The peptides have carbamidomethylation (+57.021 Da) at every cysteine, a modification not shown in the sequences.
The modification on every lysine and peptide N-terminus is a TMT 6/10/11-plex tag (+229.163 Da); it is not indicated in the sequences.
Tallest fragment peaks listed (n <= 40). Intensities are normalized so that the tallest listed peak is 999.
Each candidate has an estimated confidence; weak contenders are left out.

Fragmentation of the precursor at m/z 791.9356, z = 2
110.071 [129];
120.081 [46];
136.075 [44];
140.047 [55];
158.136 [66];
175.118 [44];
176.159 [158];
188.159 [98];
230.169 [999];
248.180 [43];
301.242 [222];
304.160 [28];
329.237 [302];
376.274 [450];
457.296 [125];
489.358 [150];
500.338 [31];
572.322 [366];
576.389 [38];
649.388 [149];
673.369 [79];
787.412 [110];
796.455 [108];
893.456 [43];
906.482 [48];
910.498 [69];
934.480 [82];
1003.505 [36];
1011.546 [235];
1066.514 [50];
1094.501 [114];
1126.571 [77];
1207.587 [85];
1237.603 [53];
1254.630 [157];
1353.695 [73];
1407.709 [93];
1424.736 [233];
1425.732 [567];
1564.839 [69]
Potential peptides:
#1 VQDTNFCIK [almost certain]
Theoretical neutral mass: 1581.8591 Da | Precursor mass error: -1.5 ppm | Cleavages seen: 8 of 8 | Protein match: Failed axon connections homolog (NEMVEDRAFT_v1g98829, A7RZI7) | Organism: Nematostella vectensis
Fragment matches:
110.071 [129] [unknown];
120.081 [46] [F immonium];
136.075 [44] [unknown];
140.047 [55] [unknown];
158.136 [66] [unknown];
175.118 [44] [unknown];
176.159 [158] [unknown];
188.159 [98] [unknown];
230.169 [999] [intact tag];
248.180 [43] [unknown];
301.242 [222] [a1+];
304.160 [28] [unknown];
329.237 [302] [b1+];
376.274 [450] [y1+];
457.296 [125] [b2+];
489.358 [150] [y2+];
500.338 [31] [unknown];
572.322 [366] [b3+];
576.389 [38] [unknown];
649.388 [149] [y3+];
673.369 [79] [b4+];
787.412 [110] [b5+];
796.455 [108] [y4+];
893.456 [43] [unknown];
906.482 [48] [a6+];
910.498 [69] [y5+];
934.480 [82] [b6+];
1003.505 [36] [unknown];
1011.546 [235] [y6+];
1066.514 [50] [a7+];
1094.501 [114] [b7+];
1126.571 [77] [y7+];
1207.587 [85] [b8+];
1237.603 [53] [y8-NH3+];
1254.630 [157] [y8+];
1353.695 [73] [unknown];
1407.709 [93] [unknown];
1424.736 [233] [unknown];
1425.732 [567] [unknown];
1564.839 [69] [unknown]

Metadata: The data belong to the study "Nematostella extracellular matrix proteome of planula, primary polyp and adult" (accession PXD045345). Sample organism: Nematostella vectensis. The sample: material: decellularized mesoglea (extracellular matrix). Cleavage enzyme: trypsin. Data acquired on Q Exactive.